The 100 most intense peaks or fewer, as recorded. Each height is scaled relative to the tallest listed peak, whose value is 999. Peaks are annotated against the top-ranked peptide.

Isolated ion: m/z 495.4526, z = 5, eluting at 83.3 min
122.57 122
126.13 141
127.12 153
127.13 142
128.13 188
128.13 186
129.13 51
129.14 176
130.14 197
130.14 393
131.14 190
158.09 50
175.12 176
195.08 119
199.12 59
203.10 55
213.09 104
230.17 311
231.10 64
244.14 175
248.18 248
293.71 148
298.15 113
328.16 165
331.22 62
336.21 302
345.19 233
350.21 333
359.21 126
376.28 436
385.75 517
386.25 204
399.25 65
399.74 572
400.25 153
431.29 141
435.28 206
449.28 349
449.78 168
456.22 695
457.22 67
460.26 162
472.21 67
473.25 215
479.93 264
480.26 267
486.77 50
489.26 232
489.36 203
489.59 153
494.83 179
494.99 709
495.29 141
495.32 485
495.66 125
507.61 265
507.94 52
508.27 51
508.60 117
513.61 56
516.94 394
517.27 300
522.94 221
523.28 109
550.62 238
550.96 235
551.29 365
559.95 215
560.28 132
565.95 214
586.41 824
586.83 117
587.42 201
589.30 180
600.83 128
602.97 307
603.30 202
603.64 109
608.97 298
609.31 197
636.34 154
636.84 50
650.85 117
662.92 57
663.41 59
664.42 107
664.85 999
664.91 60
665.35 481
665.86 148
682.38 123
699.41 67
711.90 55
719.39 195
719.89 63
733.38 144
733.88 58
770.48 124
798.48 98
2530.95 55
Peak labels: 175.12 = y1 | 331.22 = b1 | 460.26 = b2 | 589.30 = b3 | 486.77 = b6 2+ | 551.29 = b7 2+ | 600.83 = b8 2+ | 636.34 = b9 2+ | 664.85 = b10 2+ | 733.38 = b11 2+ | 489.26 = b11 3+ | 522.94 = b12 3+ | 565.95 = b13 3+ | 158.09 = y1-NH3 | 244.14 = y2-H2O | 122.57 = y2-H2O 2+ | 345.19 = y3-CH4SO | 473.25 = y4-CH4SO | 230.17 = cleaved tag | 126.13 = reporter | 127.12 = reporter | 127.13 = reporter | 128.13 = reporter | 128.13 = reporter | 129.13 = reporter | 129.14 = reporter | 130.14 = reporter | 130.14 = reporter | 131.14 = reporter | 489.59 = b11 3+ isotope | 523.28 = b12 3+ isotope | 636.84 = b9 2+ isotope | 665.35 = b10 2+ isotope | 665.86 = b10 2+ 2nd isotope
Call: (+229.16)-TEELNREVAGHTEQLQM(+15.99)SR
Probability correct: 99%
PTMs: a TMT 6/10/11-plex tag on the N-terminus and oxidation on M17; Precursor mass error: +1.5 ppm; Bond coverage: 12 of 18; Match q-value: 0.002; Observed mass: 2472.227 Da

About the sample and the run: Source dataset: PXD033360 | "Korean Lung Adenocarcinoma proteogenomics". The biological source of the sample is Homo sapiens. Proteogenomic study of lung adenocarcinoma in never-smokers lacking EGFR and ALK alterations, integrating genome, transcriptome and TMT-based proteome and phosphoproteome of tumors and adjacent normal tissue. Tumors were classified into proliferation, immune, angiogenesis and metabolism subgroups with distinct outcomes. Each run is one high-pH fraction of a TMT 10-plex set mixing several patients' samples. Recorded for this sample: material: lung tissue; clinical group: never-smoker lung adenocarcinoma without EGFR or ALK alteration; extract: tryptic peptides, high-pH reversed-phase fraction, global proteome; fraction: 12. enzyme=trypsin. Measured on Q Exactive (HCD).